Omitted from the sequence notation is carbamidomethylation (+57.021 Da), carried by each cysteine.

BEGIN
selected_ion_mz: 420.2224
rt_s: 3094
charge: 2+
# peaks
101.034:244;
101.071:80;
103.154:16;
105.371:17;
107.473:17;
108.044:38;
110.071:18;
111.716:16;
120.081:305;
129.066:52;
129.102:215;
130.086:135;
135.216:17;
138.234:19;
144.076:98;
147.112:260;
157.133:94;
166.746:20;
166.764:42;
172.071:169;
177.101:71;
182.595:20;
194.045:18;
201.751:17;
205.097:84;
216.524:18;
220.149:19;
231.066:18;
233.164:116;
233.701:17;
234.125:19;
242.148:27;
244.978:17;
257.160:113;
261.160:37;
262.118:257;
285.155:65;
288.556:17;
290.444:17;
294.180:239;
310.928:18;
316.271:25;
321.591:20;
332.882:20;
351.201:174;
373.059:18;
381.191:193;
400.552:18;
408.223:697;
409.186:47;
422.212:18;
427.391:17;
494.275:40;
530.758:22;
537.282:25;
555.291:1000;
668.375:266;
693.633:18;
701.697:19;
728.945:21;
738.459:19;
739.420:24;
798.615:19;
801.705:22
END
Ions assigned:
- 101.03: b(1)
- 120.08: imm F
- 129.10: y(1)-H2O
- 130.09: y(1)-NH3
- 144.08: a(2)
- 147.11: y(1)
- 172.07: b(2)
- 177.10: FG-CO internal
- 205.10: FG internal
- 233.16: IF-CO internal
- 257.16: a(3)
- 261.16: IF internal
- 262.12: FGG internal
- 285.16: b(3)
- 294.18: y(2)
- 351.20: y(3)
- 408.22: y(4)
- 409.19: FGGF internal
- 555.29: y(5)
- 668.38: y(6)
Call: [+43.0058]-GAIFGGFK
Est. probability: 0.99
PTMs: carbamylation on the N-terminus; Formula: C40H58N10O10; Calculated mass: 838.4337 Da; Matched intensity: 79%; Cleavages seen: 7 of 7; Protein: Alcohol dehydrogenase 1C (ADH1C, P00326); Protein positions: 317-324; Precursor neutral mass: 838.430 Da; Residues whose order the peaks leave open: none

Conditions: Sampled organism(s): Homo sapiens. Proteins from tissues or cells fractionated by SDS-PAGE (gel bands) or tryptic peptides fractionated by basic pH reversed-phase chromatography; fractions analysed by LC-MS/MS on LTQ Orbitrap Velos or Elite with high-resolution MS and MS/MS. Conditions of this sample: clinical group: histologically normal; time: adult; material: liver; extract: basic reversed-phase peptide fractionation; method: basic reversed-phase fractionation, LTQ Orbitrap Velos; fraction: 17. Proteins were proteolysed with trypsin. Fragmentation mode: HCD.